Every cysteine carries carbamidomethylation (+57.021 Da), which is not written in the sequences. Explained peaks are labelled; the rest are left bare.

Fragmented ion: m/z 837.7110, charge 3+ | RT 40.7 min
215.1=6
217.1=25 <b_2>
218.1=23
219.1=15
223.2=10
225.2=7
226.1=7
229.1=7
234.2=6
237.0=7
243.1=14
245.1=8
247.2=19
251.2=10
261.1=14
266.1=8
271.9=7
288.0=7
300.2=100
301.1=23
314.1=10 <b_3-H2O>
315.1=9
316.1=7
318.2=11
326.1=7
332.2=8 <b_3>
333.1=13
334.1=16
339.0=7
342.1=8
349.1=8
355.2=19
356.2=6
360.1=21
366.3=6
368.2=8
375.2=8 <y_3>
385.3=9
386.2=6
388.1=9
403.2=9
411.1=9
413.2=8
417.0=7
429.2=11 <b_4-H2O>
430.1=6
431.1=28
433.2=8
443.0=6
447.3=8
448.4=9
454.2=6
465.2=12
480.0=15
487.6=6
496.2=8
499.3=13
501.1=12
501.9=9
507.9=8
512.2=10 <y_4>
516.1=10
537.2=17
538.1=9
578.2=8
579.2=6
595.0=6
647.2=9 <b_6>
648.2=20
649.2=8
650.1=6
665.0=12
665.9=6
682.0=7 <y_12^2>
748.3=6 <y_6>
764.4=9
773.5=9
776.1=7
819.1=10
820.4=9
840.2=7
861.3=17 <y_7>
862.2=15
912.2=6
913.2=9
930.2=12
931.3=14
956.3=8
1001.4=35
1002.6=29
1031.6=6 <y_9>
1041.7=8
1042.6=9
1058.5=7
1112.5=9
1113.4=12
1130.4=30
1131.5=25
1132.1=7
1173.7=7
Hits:
1) SEDDLSWGMGAGCNGIIHVHAER 99%
Monoisotopic mass: 2510.1067 Da
Matched intensity: 10%
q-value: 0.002
From protein: Probable xanthine dehydrogenase subunit A (pucA, O32147)
Residues: 81-103
Taxon: Bacillus subtilis
Measured neutral mass: 2510.111 Da
Residues whose order the peaks leave open: S1-E2, D4-S6, W7-A11, G12-N14, G15-I16, H18-V19, A21-R23

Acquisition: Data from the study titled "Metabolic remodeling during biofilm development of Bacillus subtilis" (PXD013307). The sample originates from Bacillus subtilis subsp. subtilis NCIB 3610 = ATCC 6051 = DSM 10. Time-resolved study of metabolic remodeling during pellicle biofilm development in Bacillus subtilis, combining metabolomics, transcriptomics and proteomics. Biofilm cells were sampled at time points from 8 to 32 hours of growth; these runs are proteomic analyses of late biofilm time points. The peptides result from digestion with trypsin. Method used for fragmentation: HCD. Fragment m/z values are accurate only to about 0.5.